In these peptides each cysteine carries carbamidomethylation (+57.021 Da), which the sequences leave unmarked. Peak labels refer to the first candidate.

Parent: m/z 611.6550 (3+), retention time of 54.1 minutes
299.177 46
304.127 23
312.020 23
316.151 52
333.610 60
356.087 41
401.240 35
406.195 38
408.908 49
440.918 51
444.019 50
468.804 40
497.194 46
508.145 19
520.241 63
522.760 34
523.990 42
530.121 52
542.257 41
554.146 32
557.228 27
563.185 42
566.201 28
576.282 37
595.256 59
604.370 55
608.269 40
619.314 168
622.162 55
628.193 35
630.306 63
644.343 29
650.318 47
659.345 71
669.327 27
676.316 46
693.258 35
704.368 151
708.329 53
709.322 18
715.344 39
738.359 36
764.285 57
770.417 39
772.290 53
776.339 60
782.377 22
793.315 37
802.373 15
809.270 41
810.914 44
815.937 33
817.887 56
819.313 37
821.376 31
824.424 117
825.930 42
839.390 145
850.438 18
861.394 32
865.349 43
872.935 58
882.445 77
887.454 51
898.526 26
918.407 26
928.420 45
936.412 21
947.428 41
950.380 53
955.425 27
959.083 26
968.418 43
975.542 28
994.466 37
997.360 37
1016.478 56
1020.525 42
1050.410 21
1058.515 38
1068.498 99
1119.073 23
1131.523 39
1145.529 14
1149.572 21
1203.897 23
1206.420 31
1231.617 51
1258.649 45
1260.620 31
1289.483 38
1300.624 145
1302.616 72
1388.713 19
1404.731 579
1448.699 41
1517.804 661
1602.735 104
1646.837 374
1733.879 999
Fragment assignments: 604.370 y6, 659.345 y12++, 1404.731 y13 +S, 1517.804 y14 +I, 1646.837 y15 +E, 1733.879 y16 +S, 316.151 b3 +VSE, 1300.624 b12
Rank 1: VSEISAERIEDATTALK (good)
Mass error: -5.2 ppm | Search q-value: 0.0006 | Neutral mass: 1831.943 Da | Order taken from the database: A6-D11, T13-K17

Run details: Proteins were cut into peptides with trypsin. Spectra from timsTOF Pro.